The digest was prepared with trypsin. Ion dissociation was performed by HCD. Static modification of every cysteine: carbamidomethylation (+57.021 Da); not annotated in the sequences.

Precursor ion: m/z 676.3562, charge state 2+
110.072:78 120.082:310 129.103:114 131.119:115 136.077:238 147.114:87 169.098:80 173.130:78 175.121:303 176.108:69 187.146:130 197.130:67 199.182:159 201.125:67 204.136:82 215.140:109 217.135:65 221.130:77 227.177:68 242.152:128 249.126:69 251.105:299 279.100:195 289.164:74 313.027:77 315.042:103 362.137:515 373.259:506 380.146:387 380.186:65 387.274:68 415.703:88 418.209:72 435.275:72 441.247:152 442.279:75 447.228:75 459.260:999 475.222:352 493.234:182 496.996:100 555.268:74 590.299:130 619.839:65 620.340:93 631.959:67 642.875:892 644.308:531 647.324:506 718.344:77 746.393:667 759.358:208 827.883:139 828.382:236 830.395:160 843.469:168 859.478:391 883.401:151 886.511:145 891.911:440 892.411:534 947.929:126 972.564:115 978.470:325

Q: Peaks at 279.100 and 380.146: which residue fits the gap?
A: The spacing comes out at 101.046. That corresponds to threonine (T), residue mass 101.048.

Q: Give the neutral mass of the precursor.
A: 1350.698 Da, obtained as 2 × (m/z − 1.00728).

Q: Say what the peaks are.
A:
- 129.103: y1-18
- 136.077: Y immonium
- 147.114: y1
- 187.146: int TL-28
- 197.130: int TL-18
- 199.182: int LI-28
- 204.136: y2
- 215.140: int TL
- 227.177: int LI
- 251.105: a2
- 279.100: b2
- 362.137: b3-18
- 380.146: b3
- 441.247: y5-18
- 459.260: y5
- 475.222: b4-18
- 493.234: b4
- 590.299: y6
- 647.324: y7
- 746.393: y8
- 859.478: y9
- 972.564: y10

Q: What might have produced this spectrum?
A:
#1 DYTLIVGMPGTGK	almost certain